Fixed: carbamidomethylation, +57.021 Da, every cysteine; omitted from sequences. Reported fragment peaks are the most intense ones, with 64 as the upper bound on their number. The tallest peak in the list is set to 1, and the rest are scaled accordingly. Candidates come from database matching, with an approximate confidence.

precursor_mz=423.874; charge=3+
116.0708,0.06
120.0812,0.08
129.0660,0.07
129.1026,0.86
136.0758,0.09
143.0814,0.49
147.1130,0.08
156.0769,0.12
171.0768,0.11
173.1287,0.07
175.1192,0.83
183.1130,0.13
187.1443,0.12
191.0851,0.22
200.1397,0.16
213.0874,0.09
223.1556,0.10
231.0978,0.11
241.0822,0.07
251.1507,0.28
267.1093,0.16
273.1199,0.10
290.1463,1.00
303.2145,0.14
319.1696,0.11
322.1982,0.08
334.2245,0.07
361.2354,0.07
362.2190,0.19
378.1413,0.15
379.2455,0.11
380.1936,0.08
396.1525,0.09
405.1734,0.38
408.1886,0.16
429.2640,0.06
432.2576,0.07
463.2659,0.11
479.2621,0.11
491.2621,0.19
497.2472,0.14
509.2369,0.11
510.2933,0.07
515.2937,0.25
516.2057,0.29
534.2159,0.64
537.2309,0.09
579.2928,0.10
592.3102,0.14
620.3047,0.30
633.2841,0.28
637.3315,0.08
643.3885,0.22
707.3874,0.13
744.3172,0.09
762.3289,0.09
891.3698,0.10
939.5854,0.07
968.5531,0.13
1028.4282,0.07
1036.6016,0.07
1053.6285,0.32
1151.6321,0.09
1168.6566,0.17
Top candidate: KLHEEVEDDR
Confidence: firm, 99%
Modifications: none
Molecular formula: C52H84N16O21
Calculated mass: 1268.5997 Da
Intensity explained: 51%
Source protein: Putative H/ACA ribonucleoprotein complex subunit 4 (dkc-1, O17919)
Measured neutral mass: 1268.600 Da
Residues whose order the peaks leave open: K1-L2
Marked peaks:
116.0708,0.06 ?
120.0812,0.08 ?
129.0660,0.07 ?
129.1026,0.86 ?
136.0758,0.09 ?
143.0814,0.49 ?
147.1130,0.08 ?
156.0769,0.12 ?
171.0768,0.11 ?
173.1287,0.07 ?
175.1192,0.83 y1
183.1130,0.13 ?
187.1443,0.12 ?
191.0851,0.22 ?
200.1397,0.16 ?
213.0874,0.09 ?
223.1556,0.10 int LH-CO
231.0978,0.11 ?
241.0822,0.07 ?
251.1507,0.28 int LH
267.1093,0.16 int HE
273.1199,0.10 y2-NH3
290.1463,1.00 y2
303.2145,0.14 ?
319.1696,0.11 b5++
322.1982,0.08 ?
334.2245,0.07 ?
361.2354,0.07 b3-H2O
362.2190,0.19 b3-NH3
378.1413,0.15 int HEE-H2O
379.2455,0.11 b3
380.1936,0.08 int LHE
396.1525,0.09 int HEE
405.1734,0.38 y3
408.1886,0.16 ?
429.2640,0.06 ?
432.2576,0.07 ?
463.2659,0.11 ?
479.2621,0.11 ?
491.2621,0.19 b4-NH3
497.2472,0.14 ?
509.2369,0.11 int LHEE
510.2933,0.07 ?
515.2937,0.25 ?
516.2057,0.29 y4-H2O
534.2159,0.64 y4
537.2309,0.09 ?
579.2928,0.10 ?
592.3102,0.14 ?
620.3047,0.30 b5-NH3
633.2841,0.28 y5
637.3315,0.08 b5
643.3885,0.22 ?
707.3874,0.13 ?
744.3172,0.09 y6-H2O
762.3289,0.09 y6
891.3698,0.10 y7
939.5854,0.07 ?
968.5531,0.13 ?
1028.4282,0.07 y8
1036.6016,0.07 ?
1053.6285,0.32 ?
1151.6321,0.09 ?
1168.6566,0.17 ?

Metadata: Organism of origin: Caenorhabditis elegans. The study asks whether the disordered C-terminal domain of the synaptonemal complex protein SYP-4 carries phosphorylation sites that regulate meiotic crossovers in C. elegans. HA-tagged SYP-4 was immunoprecipitated from meiotic nuclei of synchronised young adults (three biological replicates; two trypsin-digested, one chymotrypsin-digested) and analysed for phosphosites. There are no treatment or genotype comparisons. Recorded for this sample: strain: syp-4::ha(ie29); gfp::cosa-1(meIs8); genotype: HA-tagged SYP-4, GFP-tagged COSA-1; material: meiotic nuclei from germline; time: young adult (48 hours after L1); medium: peptone-enriched nematode growth medium with E. coli OP50; treatment: bait: anti-HA antibody (SYP-4::HA); extract: anti-HA immunoprecipitation, in-gel digestion. The protease used was chymotrypsin.